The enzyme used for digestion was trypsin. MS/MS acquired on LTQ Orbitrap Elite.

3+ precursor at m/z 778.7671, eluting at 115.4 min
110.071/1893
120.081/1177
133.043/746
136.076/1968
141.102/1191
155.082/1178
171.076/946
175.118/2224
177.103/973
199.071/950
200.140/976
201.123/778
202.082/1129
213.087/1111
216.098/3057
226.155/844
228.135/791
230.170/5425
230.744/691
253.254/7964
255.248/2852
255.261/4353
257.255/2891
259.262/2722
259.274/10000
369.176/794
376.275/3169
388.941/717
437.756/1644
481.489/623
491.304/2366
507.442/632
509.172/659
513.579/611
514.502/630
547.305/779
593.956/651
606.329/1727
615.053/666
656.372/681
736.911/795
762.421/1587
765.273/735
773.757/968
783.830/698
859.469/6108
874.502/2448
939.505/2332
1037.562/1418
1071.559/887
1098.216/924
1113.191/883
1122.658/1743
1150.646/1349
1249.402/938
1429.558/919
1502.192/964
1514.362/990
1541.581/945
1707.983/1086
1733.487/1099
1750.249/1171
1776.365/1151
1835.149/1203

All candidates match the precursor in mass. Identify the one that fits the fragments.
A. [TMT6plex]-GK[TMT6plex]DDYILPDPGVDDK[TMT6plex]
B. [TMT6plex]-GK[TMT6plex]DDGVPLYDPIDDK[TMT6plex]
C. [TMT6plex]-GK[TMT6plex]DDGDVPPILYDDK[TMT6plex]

Option A: [TMT6plex]-GK[TMT6plex]DDYILPDPGVDDK[TMT6plex]. Matched b and y ions by option: 10 for A, 5 for B and 5 for C.

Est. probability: 99%
Annotation:
y6: 859.469
cleaved tag: 230.170
y1: 376.275
b4: 874.502
y2: 491.304
Y immonium: 136.076
a6: 1122.658
y3: 606.329
b4 2+: 437.756
y5: 762.421
b5: 1037.562
b6: 1150.646
y8: 1071.559
internal-DPGV: 369.176